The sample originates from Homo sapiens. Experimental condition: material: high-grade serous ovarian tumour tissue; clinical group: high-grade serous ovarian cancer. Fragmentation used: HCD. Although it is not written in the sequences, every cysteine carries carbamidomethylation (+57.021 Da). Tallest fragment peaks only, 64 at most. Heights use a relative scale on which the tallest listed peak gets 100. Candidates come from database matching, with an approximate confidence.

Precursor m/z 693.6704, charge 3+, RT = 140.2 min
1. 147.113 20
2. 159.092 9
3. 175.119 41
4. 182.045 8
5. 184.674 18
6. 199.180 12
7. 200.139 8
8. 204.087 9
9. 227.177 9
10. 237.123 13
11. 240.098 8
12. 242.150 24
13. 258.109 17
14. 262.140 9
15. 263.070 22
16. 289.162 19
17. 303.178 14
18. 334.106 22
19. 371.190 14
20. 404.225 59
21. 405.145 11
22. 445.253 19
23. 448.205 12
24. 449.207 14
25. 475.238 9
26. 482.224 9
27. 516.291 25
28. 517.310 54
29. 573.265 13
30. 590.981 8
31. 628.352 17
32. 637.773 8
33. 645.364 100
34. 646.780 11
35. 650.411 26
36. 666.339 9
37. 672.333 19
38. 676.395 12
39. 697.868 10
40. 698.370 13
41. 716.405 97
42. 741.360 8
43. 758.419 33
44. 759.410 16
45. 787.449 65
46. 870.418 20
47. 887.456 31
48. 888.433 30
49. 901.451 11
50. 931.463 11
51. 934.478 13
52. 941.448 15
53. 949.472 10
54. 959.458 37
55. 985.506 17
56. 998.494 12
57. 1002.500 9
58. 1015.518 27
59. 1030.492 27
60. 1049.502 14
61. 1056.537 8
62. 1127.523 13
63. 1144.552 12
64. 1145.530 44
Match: EDLRSWTAADM[Oxidation]AAQITQR, 99%
Formula: C86H139N27O31S
Calculated mass: 2077.9851 Da
Mass error: +2.1 ppm
Explained intensity: 61%
Neutral mass: 2077.989 Da
Residues the ladder does not order: E1-A8
What each peak is: 159.092 immonium W, 175.119 y_1+, 242.150 int QI, 258.109 int AAD, 263.070 int DM[Oxidation], 303.178 y_2+, 334.106 int ADM[Oxidation], 404.225 y_3+, 405.145 int AADM[Oxidation], 517.310 y_4+, 573.265 b_10++, 637.773 b_11-H2O++, 645.364 y_5+, 646.780 b_11++, 672.333 p-CH4SO+++, 716.405 y_6+, 787.449 y_7+, 870.418 b_7-H2O+, 931.463 a_8+, 934.478 y_8+, 941.448 b_8-H2O+, 959.458 b_8+, 985.506 y_9-CH4SO+, 1002.500 a_9+, 1030.492 b_9+, 1049.502 y_9+, 1056.537 y_10-CH4SO+, 1127.523 b_10-H2O+, 1145.530 b_10+